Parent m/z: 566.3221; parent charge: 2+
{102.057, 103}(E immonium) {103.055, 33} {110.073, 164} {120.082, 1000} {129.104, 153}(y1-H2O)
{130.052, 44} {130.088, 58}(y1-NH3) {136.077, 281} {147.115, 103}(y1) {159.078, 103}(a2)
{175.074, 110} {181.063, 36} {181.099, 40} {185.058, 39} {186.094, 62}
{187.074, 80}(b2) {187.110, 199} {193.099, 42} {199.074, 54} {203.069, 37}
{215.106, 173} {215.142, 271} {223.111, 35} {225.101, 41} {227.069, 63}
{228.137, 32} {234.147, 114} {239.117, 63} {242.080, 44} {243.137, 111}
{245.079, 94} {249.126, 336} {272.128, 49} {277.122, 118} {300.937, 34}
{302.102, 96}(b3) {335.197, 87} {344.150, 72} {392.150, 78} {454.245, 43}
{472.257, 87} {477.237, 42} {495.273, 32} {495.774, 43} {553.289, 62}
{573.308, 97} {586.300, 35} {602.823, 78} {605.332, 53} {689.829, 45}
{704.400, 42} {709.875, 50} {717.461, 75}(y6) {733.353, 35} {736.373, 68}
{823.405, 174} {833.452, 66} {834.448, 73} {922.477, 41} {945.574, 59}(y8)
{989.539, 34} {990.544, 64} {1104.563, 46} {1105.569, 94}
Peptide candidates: {"DADLEVTIKK": "90%"}
Monoisotopic mass: 1130.6183 Da | Bond coverage: 4 of 9 | Protein: Cysteine--tRNA ligase (cysS, A0AB35FZW8) | Position in protein: 343-352 | Organism: Leuconostoc gelidum | Measured neutral mass: 1130.630 Da | Stretches of unproven order: D1-A2, E5-K9
Another precursor seems to contribute: IEDSGYMSHDGFVSYTHTSK, charge 4, m/z 566.01; its peaks: 234.147 [y2], 243.137 [b2], 335.197 [y3], 472.257 [y4], 573.308 [y5], 736.373 [y6], 823.405 [y7], 922.477 [y8]

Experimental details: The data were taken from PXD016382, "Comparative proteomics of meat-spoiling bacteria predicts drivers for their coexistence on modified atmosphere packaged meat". Sample conditions: material: bacterial cells; medium: meat simulation medium; time: exponential growth phase. Digest: trypsin. Mass spectrometer: Q Exactive HF-X. Fragmentation method: HCD.